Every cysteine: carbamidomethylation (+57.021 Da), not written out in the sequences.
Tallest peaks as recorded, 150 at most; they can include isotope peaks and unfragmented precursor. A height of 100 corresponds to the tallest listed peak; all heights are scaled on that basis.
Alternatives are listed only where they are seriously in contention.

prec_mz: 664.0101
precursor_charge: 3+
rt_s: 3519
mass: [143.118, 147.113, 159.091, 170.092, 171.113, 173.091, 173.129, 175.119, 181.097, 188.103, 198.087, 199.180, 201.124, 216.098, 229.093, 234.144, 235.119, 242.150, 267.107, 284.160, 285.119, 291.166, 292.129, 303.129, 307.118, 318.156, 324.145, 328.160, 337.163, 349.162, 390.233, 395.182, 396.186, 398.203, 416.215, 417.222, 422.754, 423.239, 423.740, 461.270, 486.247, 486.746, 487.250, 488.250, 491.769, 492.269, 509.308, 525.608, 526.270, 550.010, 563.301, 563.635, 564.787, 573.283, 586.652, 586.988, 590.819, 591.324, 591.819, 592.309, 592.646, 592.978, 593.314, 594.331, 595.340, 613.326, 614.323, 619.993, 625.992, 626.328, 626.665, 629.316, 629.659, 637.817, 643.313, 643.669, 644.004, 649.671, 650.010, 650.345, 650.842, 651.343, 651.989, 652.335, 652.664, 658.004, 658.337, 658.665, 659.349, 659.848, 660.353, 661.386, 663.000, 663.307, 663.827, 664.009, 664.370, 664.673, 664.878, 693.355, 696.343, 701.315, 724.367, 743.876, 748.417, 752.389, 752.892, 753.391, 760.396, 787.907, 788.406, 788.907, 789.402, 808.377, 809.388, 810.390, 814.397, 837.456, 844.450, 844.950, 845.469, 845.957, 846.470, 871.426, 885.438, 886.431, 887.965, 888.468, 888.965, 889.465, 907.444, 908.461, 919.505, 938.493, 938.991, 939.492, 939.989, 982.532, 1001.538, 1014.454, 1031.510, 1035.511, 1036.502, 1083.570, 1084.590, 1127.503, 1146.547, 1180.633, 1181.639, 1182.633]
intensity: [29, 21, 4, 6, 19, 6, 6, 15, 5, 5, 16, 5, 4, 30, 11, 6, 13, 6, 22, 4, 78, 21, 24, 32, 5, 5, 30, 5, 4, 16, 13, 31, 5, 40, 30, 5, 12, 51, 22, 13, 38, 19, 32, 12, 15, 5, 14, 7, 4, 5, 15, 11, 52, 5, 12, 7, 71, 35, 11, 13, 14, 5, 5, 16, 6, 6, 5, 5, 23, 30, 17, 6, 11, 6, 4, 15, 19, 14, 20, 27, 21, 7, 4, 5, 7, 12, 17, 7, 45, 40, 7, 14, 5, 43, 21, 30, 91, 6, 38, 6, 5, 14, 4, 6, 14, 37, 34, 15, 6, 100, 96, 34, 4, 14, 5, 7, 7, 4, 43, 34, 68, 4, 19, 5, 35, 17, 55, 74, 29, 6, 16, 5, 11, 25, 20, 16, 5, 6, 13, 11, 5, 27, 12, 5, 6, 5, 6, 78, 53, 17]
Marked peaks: 147.113 [y1], 234.144 [y2], 291.166 [y3], 390.233 [y4], 461.270 [y5], 661.386 [y7], 748.417 [y8], 845.469 [y9], 423.239 [y9++], 982.532 [y10], 491.769 [y10++], 1083.570 [y11], 1180.633 [y12], 590.819 [y12++], 659.349 [y13++], 752.389 [y14++], 787.907 [y15++], 844.450 [y16++], 563.301 [y16+++], 887.965 [y17++], 592.309 [y17+++], 938.493 [y18++], 625.992 [y18+++], 216.098 [b2], 303.129 [b3], 416.215 [b4], 810.390 [b7], 907.444 [b8], 573.283 [b10++], 650.345 [y13-H2O++], 743.876 [y14-NH3++], 198.087 [b2-H2O], 285.119 [b3-H2O], 398.203 [b4-H2O], 188.103 [a2], 658.004 [parent-H2O+++], 658.337 [parent-NH3+++], 664.009 [parent+++], 143.118 [internal VA-CO], 171.113 [internal VA], 173.129 [internal SL-CO], 201.124 [internal SL], 235.119 [internal HP], 324.145 [internal WH], 395.182 [internal AWH], 159.091 [immonium W], 396.186 [internal AWH 13C], 417.222 [b4 13C], 423.740 [y9++ 13C], 492.269 [y10++ 13C], 563.635 [y16+++ 13C], 591.324 [y12++ 13C], 592.646 [y17+++ 13C], 592.978 [y17+++ 13C2], 593.314 [y17+++ 13C3], 626.328 [y18+++ 13C], 626.665 [y18+++ 13C2], 650.842 [y13-H2O++ 13C], 651.343 [y13-H2O++ 13C2], 659.848 [y13++ 13C], 660.353 [y13++ 13C2], 752.892 [y14++ 13C], 753.391 [y14++ 13C2], 788.406 [y15++ 13C], 788.907 [y15++ 13C2], 844.950 [y16++ 13C], 846.470 [y9 13C], 888.468 [y17++ 13C], 888.965 [y17++ 13C2], 889.465 [y17++ 13C3], 938.991 [y18++ 13C], 939.492 [y18++ 13C2], 939.989 [y18++ 13C3], 1181.639 [y12 13C], 1182.633 [y12 13C2]
Matches:
* (+43.01)-ATSLAWHPTHPSTVAVGSK (99%)
PTMs: carbamylation on the N-terminus | Precursor error: +0.8 ppm | Explained intensity: 67% | Protein match: DNA damage-binding protein 2 (DDB2, Q92466) | Position in protein: 114-132 | Organism: Homo sapiens | Precursor neutral mass: 1989.008 Da

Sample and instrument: Source organism: Homo sapiens. Digest: trypsin. Which fragmentation method? HCD.